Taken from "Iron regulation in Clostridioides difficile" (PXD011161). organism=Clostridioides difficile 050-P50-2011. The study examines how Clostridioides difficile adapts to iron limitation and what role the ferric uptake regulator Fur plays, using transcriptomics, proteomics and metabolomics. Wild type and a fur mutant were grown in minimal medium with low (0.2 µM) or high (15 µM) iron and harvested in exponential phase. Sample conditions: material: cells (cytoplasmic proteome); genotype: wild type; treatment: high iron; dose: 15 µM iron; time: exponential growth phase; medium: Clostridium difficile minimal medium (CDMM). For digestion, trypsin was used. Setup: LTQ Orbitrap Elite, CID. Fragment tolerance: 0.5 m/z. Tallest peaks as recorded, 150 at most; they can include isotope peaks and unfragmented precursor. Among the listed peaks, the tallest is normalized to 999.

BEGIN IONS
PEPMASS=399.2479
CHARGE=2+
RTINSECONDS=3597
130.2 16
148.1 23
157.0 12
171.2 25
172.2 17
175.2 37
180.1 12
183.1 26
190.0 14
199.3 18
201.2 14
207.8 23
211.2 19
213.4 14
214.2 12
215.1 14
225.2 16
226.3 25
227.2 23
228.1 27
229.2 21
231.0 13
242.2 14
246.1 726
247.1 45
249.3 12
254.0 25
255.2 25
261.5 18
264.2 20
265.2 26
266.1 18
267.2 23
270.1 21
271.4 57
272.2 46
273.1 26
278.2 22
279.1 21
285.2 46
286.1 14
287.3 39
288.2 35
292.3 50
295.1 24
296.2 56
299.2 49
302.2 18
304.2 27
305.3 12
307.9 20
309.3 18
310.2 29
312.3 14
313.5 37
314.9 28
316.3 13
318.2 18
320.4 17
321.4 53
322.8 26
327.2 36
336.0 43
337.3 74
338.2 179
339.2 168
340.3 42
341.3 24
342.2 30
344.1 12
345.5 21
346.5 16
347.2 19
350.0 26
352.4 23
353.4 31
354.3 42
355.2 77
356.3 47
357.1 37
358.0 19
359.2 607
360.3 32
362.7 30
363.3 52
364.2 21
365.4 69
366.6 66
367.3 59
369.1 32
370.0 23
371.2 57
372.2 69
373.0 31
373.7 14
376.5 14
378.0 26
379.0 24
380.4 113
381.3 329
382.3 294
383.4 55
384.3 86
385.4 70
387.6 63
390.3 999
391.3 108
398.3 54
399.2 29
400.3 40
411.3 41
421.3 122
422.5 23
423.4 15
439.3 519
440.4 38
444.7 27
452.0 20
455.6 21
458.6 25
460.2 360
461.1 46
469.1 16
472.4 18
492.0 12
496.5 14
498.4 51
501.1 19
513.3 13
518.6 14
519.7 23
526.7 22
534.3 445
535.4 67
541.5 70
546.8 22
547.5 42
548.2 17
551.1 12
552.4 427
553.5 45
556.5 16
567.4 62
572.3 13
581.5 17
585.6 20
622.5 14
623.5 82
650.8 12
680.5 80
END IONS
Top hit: (-17.03)-QLLTIAR [98%]
Molecular formula: C36H64N10O10
Calculated monoisotopic mass: 796.4807 Da
Mass error: +0.7 ppm
Cleavages seen: 4 of 6
Order taken from the database: Q1-L3
Marked peaks: 175.2 = y_1, 246.1 = y_2, 359.2 = y_3, 460.2 = y_4, 338.2 = b_3, 439.3 = b_4, 552.4 = b_5, 623.5 = b_6, 421.3 = b_4-18, 534.3 = b_5-18, 310.2 = a_3, 390.3 = precursor-18^2, 360.3 = y_3 iso1, 440.4 = b_4 iso1, 461.1 = y_4 iso1, 553.5 = b_5 iso1